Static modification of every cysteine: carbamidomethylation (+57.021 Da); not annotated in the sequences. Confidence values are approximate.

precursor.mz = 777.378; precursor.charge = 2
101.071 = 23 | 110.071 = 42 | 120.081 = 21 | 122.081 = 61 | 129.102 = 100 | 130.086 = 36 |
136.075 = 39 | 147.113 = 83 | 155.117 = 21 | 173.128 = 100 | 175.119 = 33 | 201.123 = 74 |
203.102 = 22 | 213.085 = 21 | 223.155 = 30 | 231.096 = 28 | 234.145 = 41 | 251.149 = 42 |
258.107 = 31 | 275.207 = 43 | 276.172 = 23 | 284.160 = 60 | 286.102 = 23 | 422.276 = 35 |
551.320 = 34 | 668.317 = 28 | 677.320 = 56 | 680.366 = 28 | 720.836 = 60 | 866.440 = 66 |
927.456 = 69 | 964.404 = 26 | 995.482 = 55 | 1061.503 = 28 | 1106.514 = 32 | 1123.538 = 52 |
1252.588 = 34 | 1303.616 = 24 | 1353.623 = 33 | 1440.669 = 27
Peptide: ISTEQEWEEFKK - 99%
PTMs: none
Theoretical neutral mass: 1552.7409 Da
Bonds covered: 11 of 11
Neutral mass: 1552.741 Da
Order taken from the database: none
Assignments: 101.071: immonium Q, 120.081: immonium F, 129.102: y1-H2O, 130.086: y1-NH3, 147.113: y1, 173.128: a2, 201.123: b2, 203.102: internal TE-CO, 213.085: internal TE-H2O, 231.096: internal TE, 258.107: internal EQ, 275.207: y2, 276.172: internal FK, 284.160: b3-H2O, 422.276: y3, 551.320: y4, 668.317: y10-H2O++, 677.320: y10++, 680.366: y5, 720.836: y11++, 866.440: y6, 995.482: y7, 1106.514: y8-NH3, 1123.538: y8, 1252.588: y9, 1353.623: y10, 1440.669: y11

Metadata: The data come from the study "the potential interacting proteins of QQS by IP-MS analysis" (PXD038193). This sample is of Arabidopsis thaliana origin. Sample conditions: material: anthers; time: flower stage 12-15; genotype: QQS overexpression (35S:QQS-Flag); extract: anti-FLAG immunoprecipitation. The peptides result from digestion with trypsin. The instrument in this experiment was LTQ; ions were fragmented by HCD.